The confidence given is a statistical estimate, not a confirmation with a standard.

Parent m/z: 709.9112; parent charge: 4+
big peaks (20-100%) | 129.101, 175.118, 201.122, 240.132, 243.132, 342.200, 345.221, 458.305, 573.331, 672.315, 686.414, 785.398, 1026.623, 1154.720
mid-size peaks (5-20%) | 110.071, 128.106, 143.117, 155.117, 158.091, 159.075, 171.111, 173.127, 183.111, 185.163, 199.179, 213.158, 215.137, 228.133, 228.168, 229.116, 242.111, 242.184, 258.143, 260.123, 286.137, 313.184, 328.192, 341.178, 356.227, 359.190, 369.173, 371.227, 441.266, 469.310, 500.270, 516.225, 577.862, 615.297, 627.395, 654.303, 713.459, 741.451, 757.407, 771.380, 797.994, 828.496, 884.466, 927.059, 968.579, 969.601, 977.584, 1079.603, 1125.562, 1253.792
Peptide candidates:
* IKEEDGIVTGTVIEVVKGGLILDIGLR (99%)
PTMs: none; Explained intensity: 81%; Bond coverage: 18 of 26; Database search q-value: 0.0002; Protein match: Small ribosomal subunit protein bS1 (rpsA, Q9S2K5); Location: 122-148; Protein's organism: Streptomyces coelicolor; Precursor neutral mass: 2835.616 Da
Fragment ions: 175.118 (y1); 345.221 (y3); 458.305 (y4); 573.331 (y5); 686.414 (y6); 969.601 (y9); 1026.623 (y10); 1154.720 (y11); 577.862 (y11++); 1253.792 (y12); 627.395 (y12++); 741.451 (y14++); 797.994 (y15++); 242.184 (b2); 371.227 (b3); 500.270 (b4); 615.297 (b5); 672.315 (b6); 785.398 (b7); 884.466 (b8); 158.091 (y1-NH3); 328.192 (y3-NH3); 968.579 (y19-NH3++); 654.303 (b6-H2O); 1125.562 (b11-H2O); 757.407 (a7); 143.117 (int. GI-CO); 159.075 (int. TG); 171.111 (int. GI); 173.127 (int. VT-CO); 183.111 (int. VT-H2O); 185.163 (int. IV-CO); 201.122 (int. VT); 213.158 (int. IV); 215.137 (int. IE-CO); 228.133 (int. GGL); 228.168 (int. VK); 229.116 (int. EV); 240.132 (int. KE-H2O); 242.111 (int. TGT-H2O); 243.132 (int. IE); 258.143 (int. KE); 260.123 (int. TGT); 286.137 (int. DGI); 342.200 (int. VIE); 356.227 (int. KGGL); 359.190 (int. VTGT); 441.266 (int. VIEV)

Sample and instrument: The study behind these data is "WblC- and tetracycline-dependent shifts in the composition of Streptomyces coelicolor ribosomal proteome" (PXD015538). Organism(s): Streptomyces coelicolor A3(2). Peptides were produced with trypsin as the protease. Spectra were recorded on Q Exactive using HCD fragmentation.